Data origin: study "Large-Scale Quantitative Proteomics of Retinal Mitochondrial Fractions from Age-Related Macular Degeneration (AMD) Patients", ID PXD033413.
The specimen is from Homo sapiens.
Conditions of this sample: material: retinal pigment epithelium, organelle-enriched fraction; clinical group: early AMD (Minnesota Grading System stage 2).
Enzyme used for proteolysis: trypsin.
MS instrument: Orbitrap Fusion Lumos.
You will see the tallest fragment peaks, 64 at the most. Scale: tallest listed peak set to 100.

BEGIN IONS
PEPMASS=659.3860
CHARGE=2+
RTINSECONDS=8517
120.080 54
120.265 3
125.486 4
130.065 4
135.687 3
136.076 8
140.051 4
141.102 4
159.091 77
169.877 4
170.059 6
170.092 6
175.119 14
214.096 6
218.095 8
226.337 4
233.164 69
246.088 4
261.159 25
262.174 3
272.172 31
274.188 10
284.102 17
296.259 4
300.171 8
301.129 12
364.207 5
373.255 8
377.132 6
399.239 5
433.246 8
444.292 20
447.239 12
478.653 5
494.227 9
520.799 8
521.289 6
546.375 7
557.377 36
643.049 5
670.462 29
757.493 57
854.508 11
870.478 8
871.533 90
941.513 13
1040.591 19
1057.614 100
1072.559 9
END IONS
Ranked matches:
  FLWNSLLAVVR, 99%
Mods: none; Molecular formula: C64H100N16O14; Calculated mass: 1316.7605 Da; Precursor mass error: -2.3 ppm; Share of listed intensity explained: 76%; Bond coverage: 9 of 10
Assigned peaks: y_9 at 1057.61 | y_8 at 871.53 | immonium W at 159.09 | a_2 at 233.16 | y_7 at 757.49 | immonium F at 120.08 | y_5 at 557.38 | y_6 at 670.46 | b_2 at 261.16 | y_4 at 444.29 | y_9-NH3 at 1040.59 | y_1 at 175.12 | b_3 at 447.24 | internal WN at 301.13 | y_8-NH3 at 854.51 | y_2 at 274.19 | y_3 at 373.26 | y_9-NH3++ at 520.80 | internal LW at 300.17